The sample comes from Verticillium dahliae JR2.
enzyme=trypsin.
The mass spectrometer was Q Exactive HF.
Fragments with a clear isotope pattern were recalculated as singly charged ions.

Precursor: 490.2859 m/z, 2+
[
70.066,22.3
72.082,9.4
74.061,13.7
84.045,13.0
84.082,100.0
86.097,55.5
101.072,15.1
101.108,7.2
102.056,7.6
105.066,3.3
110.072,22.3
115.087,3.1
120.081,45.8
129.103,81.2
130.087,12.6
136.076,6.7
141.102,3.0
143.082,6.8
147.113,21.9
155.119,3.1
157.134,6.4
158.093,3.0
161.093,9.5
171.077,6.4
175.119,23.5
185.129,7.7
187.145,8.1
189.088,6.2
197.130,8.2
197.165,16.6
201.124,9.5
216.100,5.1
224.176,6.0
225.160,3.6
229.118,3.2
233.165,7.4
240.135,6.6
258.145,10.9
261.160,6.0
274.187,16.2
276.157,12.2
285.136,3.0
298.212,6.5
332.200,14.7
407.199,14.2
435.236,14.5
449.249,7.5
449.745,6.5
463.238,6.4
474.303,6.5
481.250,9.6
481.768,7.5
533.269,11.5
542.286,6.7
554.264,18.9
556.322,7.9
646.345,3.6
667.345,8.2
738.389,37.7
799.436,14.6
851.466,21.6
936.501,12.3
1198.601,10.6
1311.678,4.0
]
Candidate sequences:
1. KLAIFMEK | firm
Mods: none
Elemental formula: C46H78N10O11S
Theoretical neutral mass: 978.5572 Da
Explained intensity: 58%
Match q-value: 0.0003
Protein match: 40S ribosomal protein S6 (BJF96_g298, A0A366NXJ3)
Location: 23-30
Protein's organism: Verticillium dahliae
Residues the ladder does not order: none
Fragment assignments: 84.05 (imm(E-H2O)), 84.08 (imm(K-NH3)), 86.10 (imm(L/I)), 101.11 (a1), 102.06 (imm(E)), 120.08 (imm(F)), 129.10 (y1-H2O), 130.09 (y1-NH3), 147.11 (y1), 224.18 (b2-H2O), 225.16 (b2-NH3), 258.15 (y2-H2O), 276.16 (y2), 298.21 (int. LAI), 332.20 (int. AIF), 407.20 (y3), 463.24 (int. AIFM), 481.77 (prec-NH3^2+), 554.26 (y4), 667.35 (y5), 738.39 (y6), 851.47 (y7)